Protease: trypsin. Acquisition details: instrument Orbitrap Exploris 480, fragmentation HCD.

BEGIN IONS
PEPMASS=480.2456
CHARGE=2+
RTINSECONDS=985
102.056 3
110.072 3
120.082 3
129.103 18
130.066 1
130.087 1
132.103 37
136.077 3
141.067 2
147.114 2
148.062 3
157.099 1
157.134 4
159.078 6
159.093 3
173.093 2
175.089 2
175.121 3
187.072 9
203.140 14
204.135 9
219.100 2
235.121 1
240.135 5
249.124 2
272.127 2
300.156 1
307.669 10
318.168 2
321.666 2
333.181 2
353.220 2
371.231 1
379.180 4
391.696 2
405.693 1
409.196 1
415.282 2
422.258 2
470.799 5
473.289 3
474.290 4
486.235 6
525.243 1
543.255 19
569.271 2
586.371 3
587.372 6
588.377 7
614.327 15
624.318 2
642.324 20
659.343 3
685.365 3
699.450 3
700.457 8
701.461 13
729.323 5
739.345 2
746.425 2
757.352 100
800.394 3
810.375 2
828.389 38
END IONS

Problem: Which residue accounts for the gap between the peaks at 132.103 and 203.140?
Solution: That is a gap of 71.037, so it matches alanine (A) (residue mass 71.037).

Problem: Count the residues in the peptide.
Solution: The peptide has 9 residues.

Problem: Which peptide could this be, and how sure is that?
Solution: AREEGVDAL
Reliability: 99%

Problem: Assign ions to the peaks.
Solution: 102.056 is imm(E), 129.103 is internal GV-CO, 132.103 is y1, 157.099 is internal GV, 159.078 is internal EG-CO, 187.072 is internal EG, 203.140 is y2, 272.127 is internal GVD, 300.156 is y3-H2O, 318.168 is y3, 321.666 is b6++, 379.180 is b7++, 405.693 is b8-H2O++, 486.235 is b4, 525.243 is b5-H2O, 543.255 is b5, 614.327 is a6, 624.318 is b6-H2O, 642.324 is b6, 739.345 is b7-H2O, 757.352 is b7, 800.394 is a8, 810.375 is b8-H2O, 828.389 is b8

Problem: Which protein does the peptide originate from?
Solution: Cysteine--tRNA ligase (cysS, A0A6N7IR01, Desulfofundulus thermobenzoicus), residues 77 to 85 (other genes whose proteins hold it: 1).

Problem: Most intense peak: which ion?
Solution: The annotation at m/z 757.352 is b7, which stands for the first 7 residues (AREEGVD), charge 1+.